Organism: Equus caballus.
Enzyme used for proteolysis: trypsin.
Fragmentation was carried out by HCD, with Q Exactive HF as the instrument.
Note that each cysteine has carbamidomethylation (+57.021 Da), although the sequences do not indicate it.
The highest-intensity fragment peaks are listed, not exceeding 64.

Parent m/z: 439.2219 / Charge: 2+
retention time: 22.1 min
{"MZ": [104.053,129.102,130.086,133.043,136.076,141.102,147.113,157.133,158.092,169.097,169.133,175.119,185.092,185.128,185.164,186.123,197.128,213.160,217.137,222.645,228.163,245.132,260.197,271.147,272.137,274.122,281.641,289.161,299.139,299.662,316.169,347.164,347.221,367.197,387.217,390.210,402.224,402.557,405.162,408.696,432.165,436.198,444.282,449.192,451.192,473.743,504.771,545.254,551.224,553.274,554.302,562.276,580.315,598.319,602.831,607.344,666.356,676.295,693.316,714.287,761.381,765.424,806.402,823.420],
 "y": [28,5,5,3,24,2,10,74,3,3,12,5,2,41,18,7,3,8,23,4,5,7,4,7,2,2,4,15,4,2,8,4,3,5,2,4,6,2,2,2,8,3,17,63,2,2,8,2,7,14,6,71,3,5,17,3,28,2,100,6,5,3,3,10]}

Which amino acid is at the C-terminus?
R, that is, arginine.

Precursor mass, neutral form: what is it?
Applying (m/z − 1.00728) × 2 yields 876.429 Da.

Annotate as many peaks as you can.
* 693.316 = y6
* 157.133 = a2
* 562.276 = y5
* 449.192 = y4
* 185.128 = b2
* 104.053 = imm M
* 217.137 = LM-CO internal
* 289.161 = y3
* 316.169 = b3
* 432.165 = y4-NH3
* 245.132 = LM internal
* 175.119 = y1
* 347.164 = y6++
* 281.641 = y5++
* 133.043 = imm C(cam)
* 806.402 = y7
* 158.092 = y1-NH3
* 272.137 = y3-NH3
* 545.254 = y5-NH3
* 676.295 = y6-NH3
* 405.162 = MLC internal
* 274.122 = LC internal

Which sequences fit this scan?
ALMLCGGR, probability 0.99
Probably co-isolated: LVIYTNR (2+), giving b2 213.160, y3 390.210, y4 553.274, y5 666.356, y6 765.424